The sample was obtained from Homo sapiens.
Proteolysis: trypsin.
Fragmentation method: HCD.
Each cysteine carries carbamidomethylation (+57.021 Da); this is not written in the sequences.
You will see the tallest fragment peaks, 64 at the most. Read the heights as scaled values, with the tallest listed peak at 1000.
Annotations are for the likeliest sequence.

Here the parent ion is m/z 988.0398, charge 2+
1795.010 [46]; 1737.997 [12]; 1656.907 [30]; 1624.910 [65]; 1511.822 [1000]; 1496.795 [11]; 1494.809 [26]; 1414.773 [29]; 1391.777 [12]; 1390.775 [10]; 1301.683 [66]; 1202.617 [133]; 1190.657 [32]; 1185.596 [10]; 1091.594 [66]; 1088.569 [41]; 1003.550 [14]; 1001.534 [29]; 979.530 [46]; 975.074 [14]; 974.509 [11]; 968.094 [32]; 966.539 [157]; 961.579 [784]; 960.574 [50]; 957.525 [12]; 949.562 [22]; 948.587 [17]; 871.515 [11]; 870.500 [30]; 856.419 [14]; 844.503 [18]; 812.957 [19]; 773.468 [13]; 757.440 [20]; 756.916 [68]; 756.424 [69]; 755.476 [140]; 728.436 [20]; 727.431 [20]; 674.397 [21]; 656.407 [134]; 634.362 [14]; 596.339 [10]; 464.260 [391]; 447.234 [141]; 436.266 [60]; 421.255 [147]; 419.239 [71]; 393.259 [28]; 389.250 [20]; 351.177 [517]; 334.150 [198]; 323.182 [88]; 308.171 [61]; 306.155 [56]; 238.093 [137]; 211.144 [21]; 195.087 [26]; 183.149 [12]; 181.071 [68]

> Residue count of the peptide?
Residue count: 18.

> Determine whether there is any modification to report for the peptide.
Yes, the peptide carries carbamylation on the N-terminus.

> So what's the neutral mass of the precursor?
Evaluating 2 × (m/z − 1.00728) gives 1974.065 Da.

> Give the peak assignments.
389.250 = y3, 656.407 = y6, 755.476 = y7, 870.500 = y8, 1001.534 = y9, 1088.569 = y10, 1202.617 = y11, 1301.683 = y12, 1414.773 = y13, 1511.822 = y14, 1624.910 = y15, 812.957 = y15++, 1737.997 = y16, 1795.010 = y17, 181.071 = b1, 238.093 = b2, 351.177 = b3, 464.260 = b4, 674.397 = b6, 773.468 = b7, 1185.596 = y11-NH3, 323.182 = a3, 436.266 = a4, 979.530 = prec-NH3++, 183.149 = int(IP-CO), 211.144 = int(IP)

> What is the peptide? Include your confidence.
(+43.01)-HGLIPLVNSMDVPGILTR
Confidence in the match: confident

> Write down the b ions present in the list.
b1, b2, b3, b4, b6 and b7.

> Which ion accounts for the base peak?
m/z 1511.822 is labelled y14, which refers to the last 14 residues (PLVNSMDVPGILTR), charge 1+.

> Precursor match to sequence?
The m/z calculates to 988.0433, so the error is -3.6 ppm.